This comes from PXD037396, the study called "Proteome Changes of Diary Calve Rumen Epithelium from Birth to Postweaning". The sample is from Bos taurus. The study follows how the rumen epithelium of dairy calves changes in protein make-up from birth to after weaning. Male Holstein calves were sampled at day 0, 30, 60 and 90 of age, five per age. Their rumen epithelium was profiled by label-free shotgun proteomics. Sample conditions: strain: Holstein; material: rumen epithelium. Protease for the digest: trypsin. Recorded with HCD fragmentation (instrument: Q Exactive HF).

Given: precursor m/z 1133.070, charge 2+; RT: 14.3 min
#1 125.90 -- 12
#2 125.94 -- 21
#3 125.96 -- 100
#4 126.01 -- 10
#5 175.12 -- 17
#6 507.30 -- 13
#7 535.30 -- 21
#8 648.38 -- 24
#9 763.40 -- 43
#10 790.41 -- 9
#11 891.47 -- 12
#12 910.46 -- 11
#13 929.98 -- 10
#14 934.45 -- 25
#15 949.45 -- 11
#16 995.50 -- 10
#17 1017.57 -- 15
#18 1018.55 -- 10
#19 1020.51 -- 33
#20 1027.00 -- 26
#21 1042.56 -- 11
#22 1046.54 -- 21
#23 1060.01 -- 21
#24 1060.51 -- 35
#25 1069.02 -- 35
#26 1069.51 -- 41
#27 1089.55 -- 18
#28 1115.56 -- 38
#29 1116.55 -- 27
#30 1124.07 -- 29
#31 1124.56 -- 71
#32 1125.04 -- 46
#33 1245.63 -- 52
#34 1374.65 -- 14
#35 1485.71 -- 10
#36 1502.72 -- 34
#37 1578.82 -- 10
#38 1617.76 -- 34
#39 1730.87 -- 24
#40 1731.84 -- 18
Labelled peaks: [(949.45, "y7"), (1245.63, "y10"), (1374.65, "y11"), (1502.72, "y12"), (1617.76, "y13"), (934.45, "y15^2"), (1027.00, "y17^2"), (535.30, "b5"), (648.38, "b6"), (763.40, "b7"), (891.47, "b8"), (1020.51, "b9"), (1730.87, "b15"), (929.98, "b16^2"), (995.50, "b17^2"), (1060.01, "b18^2"), (1060.51, "y8-NH3"), (1485.71, "y12-NH3"), (1124.07, "prec-H2O^2"), (1124.56, "prec-NH3^2")]
ID: VLGQHLDQEPAKREEQMEK
Chance of being right: 99%
Molecular formula: C95H157N29O33S
Calculated mass: 2264.1219 Da
Share of listed intensity explained: 53%
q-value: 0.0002
Taxon: Bos taurus
Measured neutral mass: 2264.125 Da